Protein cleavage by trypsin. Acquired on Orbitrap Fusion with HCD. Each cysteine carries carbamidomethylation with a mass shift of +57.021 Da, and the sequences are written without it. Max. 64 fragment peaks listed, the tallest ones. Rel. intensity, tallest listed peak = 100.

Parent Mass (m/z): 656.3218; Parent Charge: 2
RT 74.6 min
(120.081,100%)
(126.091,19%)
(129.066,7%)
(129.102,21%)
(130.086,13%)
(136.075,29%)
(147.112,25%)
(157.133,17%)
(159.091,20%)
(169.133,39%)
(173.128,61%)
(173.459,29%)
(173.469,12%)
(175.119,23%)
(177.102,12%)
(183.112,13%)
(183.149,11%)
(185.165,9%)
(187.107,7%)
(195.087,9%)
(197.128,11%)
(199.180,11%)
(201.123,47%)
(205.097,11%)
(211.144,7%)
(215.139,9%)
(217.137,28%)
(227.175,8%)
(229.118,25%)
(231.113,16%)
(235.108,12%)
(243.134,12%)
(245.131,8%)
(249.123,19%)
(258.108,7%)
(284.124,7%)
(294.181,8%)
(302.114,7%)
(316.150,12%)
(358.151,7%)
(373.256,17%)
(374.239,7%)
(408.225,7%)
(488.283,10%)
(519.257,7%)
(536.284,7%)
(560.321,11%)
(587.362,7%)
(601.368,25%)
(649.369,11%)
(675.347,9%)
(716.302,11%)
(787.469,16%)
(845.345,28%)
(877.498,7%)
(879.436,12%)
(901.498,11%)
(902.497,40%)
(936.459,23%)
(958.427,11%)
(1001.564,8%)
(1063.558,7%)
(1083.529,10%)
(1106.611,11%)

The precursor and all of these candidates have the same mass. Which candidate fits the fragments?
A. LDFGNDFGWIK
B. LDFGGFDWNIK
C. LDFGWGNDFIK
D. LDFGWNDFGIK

B

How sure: 99%
Assigned peaks: 120.081 [imm. F], 129.102 [y1-H2O], 130.086 [y1-NH3], 147.112 [y1], 159.091 [imm. W], 201.123 [a2], 229.118 [b2], 374.239 [y3], 560.321 [y4], 675.347 [y5], 879.436 [y7], 936.459 [y8], 1083.529 [y9]